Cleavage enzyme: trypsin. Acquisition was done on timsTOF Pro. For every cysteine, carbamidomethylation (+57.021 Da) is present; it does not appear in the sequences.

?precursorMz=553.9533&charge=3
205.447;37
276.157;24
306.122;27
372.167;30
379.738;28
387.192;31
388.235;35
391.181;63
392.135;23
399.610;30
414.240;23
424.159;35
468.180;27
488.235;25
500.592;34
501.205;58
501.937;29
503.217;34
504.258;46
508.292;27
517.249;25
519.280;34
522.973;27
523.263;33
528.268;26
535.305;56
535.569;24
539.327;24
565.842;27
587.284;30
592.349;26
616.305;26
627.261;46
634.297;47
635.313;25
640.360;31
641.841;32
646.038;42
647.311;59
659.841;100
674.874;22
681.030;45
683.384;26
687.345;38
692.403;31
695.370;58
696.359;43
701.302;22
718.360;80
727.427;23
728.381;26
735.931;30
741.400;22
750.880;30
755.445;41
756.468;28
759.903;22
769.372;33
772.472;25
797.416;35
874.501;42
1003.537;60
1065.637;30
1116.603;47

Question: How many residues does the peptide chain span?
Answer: 15 residues.

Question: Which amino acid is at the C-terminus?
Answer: Lysine, i.e. K.

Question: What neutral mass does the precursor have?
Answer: 1658.838 Da; that is (m/z − 1.00728) times 3.

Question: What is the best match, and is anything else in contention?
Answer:
1. AAQASDLEKIELDEK 99%

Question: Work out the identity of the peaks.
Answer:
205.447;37 unknown
276.157;24 y2
306.122;27 unknown
372.167;30 unknown
379.738;28 unknown
387.192;31 unknown
388.235;35 unknown
391.181;63 y3
392.135;23 unknown
399.610;30 unknown
414.240;23 unknown
424.159;35 unknown
468.180;27 unknown
488.235;25 unknown
500.592;34 unknown
501.205;58 unknown
501.937;29 unknown
503.217;34 unknown
504.258;46 y4
508.292;27 unknown
517.249;25 unknown
519.280;34 unknown
522.973;27 unknown
523.263;33 unknown
528.268;26 unknown
535.305;56 unknown
535.569;24 unknown
539.327;24 unknown
565.842;27 unknown
587.284;30 unknown
592.349;26 unknown
616.305;26 unknown
627.261;46 unknown
634.297;47 unknown
635.313;25 unknown
640.360;31 unknown
641.841;32 unknown
646.038;42 unknown
647.311;59 unknown
659.841;100 y11^2
674.874;22 unknown
681.030;45 unknown
683.384;26 unknown
687.345;38 unknown
692.403;31 unknown
695.370;58 y12^2
696.359;43 unknown
701.302;22 unknown
718.360;80 unknown
727.427;23 unknown
728.381;26 y6-H2O
735.931;30 unknown
741.400;22 unknown
750.880;30 y13-NH3^2
755.445;41 unknown
756.468;28 unknown
759.903;22 unknown
769.372;33 unknown
772.472;25 unknown
797.416;35 unknown
874.501;42 y7
1003.537;60 y8
1065.637;30 unknown
1116.603;47 y9

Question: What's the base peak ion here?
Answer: The peak at m/z 659.841 belongs to y11^2, i.e. the last 11 residues (SDLEKIELDEK), charge 2+.